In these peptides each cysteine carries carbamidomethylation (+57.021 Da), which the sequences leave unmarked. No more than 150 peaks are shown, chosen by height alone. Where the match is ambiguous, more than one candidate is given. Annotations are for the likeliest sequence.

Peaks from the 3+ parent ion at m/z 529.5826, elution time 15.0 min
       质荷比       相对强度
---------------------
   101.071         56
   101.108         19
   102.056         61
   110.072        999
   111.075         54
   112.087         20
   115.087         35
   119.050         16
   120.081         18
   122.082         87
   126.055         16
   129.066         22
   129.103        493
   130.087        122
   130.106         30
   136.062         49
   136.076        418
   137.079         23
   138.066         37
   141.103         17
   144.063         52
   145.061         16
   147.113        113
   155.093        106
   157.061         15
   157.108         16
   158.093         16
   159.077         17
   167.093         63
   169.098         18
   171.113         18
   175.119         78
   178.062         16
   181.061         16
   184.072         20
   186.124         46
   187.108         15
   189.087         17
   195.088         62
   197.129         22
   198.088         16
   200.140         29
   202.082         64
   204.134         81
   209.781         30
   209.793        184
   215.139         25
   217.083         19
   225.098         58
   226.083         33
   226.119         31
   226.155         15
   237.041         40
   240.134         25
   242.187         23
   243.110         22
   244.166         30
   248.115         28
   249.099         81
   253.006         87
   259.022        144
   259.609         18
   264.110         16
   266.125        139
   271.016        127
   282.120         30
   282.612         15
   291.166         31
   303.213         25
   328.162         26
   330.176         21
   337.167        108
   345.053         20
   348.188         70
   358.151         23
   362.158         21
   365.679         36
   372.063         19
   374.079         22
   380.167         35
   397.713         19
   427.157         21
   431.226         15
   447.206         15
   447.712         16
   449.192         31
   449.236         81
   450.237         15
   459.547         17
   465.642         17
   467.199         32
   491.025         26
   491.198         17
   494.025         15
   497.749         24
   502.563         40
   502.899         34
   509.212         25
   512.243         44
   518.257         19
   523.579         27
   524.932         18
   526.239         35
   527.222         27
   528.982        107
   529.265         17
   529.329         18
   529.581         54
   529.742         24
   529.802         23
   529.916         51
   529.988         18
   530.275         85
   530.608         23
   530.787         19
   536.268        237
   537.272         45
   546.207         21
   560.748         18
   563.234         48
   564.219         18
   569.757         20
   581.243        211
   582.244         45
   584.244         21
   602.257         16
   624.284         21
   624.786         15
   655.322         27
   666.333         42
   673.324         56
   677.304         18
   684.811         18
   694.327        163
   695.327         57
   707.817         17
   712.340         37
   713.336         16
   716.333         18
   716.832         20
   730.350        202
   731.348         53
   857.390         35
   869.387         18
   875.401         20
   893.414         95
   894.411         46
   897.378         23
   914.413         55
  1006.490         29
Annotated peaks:
y1: 147.11
y2: 204.13
y3: 291.17
y4: 348.19
y5: 449.24
y6: 536.27
y7: 673.32
y7^2: 337.17
y8: 730.35
y8^2: 365.68
y9: 893.41
y9^2: 447.21
y10: 1006.49
b2: 266.13
b3: 380.17
b4: 467.20
b5: 581.24
b6: 694.33
b7: 857.39
b8: 914.41
b9^2: 526.24
b10^2: 569.76
y1-H2O: 129.10
y1-NH3: 130.09
y2-H2O: 186.12
y2-NH3: 187.11
y4-H2O: 330.18
y5-H2O: 431.23
y6-H2O: 518.26
y7-H2O: 655.32
y7-H2O^2: 328.16
y8-H2O: 712.34
y9-H2O: 875.40
y14-H2O^2: 716.33
y14-NH3^2: 716.83
b2-H2O: 248.12
b2-NH3: 249.10
b3-H2O: 362.16
b4-H2O: 449.19
b4-H2O^2: 225.10
b5-H2O: 563.23
b5-NH3: 564.22
b5-H2O^2: 282.12
b5-NH3^2: 282.61
b6-NH3: 677.30
b8-NH3: 897.38
b10-H2O^2: 560.75
a6: 666.33
prec-H2O^3: 523.58
prec^3: 529.58
internal GS: 145.06
internal TG: 159.08
internal GH-CO: 167.09
internal NS-H2O: 184.07
internal ST: 189.09
internal GH: 195.09
internal NS: 202.08
internal QN: 243.11
internal YGH: 358.15
imm Q: 101.07
imm K: 101.11
imm H: 110.07
imm Y: 136.08
imm H 13C: 111.08
y1-H2O 13C: 130.11
imm Y 13C: 137.08
y9^2 13C: 447.71
y5 13C: 450.24
prec^3 13C: 529.92
y6 13C: 537.27
b5 13C: 582.24
b6 13C: 695.33
y8 13C: 731.35
y9 13C: 894.41
Sequence: HQNSNLYGHSTGSGK
Confidence in the match: firm, 99%
Modifications: none
Calculated mass: 1585.7233 Da
Precursor error: +1.7 ppm
Matched intensity: 68%
Cleavages seen: 13 of 14
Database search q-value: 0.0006

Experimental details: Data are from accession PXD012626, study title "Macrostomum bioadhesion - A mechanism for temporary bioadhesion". The specimen is from Macrostomum lignano. Experimental condition: strain: DV1. Digestion was done with trypsin. Instrument = Q Exactive; fragmentation = HCD.